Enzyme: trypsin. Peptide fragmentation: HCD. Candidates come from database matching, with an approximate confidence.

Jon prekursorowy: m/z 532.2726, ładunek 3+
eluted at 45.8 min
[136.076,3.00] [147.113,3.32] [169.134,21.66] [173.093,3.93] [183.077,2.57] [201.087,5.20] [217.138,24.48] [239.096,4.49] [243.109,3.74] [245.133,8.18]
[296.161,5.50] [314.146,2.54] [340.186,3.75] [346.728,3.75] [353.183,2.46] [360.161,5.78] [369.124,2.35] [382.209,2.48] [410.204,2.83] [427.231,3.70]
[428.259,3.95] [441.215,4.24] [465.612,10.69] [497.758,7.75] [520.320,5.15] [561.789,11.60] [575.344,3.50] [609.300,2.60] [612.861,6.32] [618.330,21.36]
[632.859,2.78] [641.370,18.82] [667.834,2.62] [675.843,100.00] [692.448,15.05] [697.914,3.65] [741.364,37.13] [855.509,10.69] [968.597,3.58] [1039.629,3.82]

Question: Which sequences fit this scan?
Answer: LMDLQLSDSNFRR (almost certain, 99%)

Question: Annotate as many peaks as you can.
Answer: a2 at 217.138 | b2 at 245.133 | y5++ at 340.186 | b3 at 360.161 | y7++ at 441.215 | y8++ at 497.758 | y9++ at 561.789 | y10++ at 618.330 | y11++ at 675.843 | y12++ at 741.364

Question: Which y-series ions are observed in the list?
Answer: y5, y7, y8, y9, y10, y11 and y12.

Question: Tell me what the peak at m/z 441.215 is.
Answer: That's y7++ at m/z 441.215, in other words the last 7 residues (SDSNFRR), charge 2+.